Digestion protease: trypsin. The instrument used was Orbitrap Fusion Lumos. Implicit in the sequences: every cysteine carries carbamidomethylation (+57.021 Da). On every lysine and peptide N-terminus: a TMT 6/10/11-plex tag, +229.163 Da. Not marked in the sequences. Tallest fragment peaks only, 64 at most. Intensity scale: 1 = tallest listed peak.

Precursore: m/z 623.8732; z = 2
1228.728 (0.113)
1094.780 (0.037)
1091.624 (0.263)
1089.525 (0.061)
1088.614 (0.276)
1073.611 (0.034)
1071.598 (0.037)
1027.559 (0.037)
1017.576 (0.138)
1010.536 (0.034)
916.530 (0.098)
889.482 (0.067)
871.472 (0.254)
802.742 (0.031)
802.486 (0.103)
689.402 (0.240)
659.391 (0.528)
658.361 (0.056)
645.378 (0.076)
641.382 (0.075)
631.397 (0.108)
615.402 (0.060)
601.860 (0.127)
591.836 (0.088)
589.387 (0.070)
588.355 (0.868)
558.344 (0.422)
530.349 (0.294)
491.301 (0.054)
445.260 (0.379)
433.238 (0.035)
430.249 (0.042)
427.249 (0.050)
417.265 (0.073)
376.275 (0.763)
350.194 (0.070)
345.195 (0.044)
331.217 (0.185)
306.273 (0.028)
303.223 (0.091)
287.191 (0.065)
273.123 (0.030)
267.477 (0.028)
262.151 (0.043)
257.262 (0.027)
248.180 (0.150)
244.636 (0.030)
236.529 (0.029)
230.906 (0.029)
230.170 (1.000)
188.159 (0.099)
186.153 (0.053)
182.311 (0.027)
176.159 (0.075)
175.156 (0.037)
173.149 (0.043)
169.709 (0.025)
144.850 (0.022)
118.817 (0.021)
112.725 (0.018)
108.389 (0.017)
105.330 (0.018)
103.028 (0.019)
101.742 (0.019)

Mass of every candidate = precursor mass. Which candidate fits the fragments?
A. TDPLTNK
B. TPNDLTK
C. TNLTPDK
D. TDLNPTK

Result: C, TNLTPDK. b and y ions matched in the spectrum: 4 for A, 4 for B, 11 for C and 4 for D.

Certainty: 99%
Peak identities:
ion	m/z
cleaved tag	230.170
y3+	588.355
y1+	376.275
b4+	659.391
b3+	558.344
b2+	445.260
a3+	530.349
b6+	871.472
y4+	689.402
b1+	331.217
a4+	631.397
y5+	802.486
y6+	916.530
a1+	303.223
b4-H2O+	641.382
a2+	417.265
y2+	491.301
b2-H2O+	427.249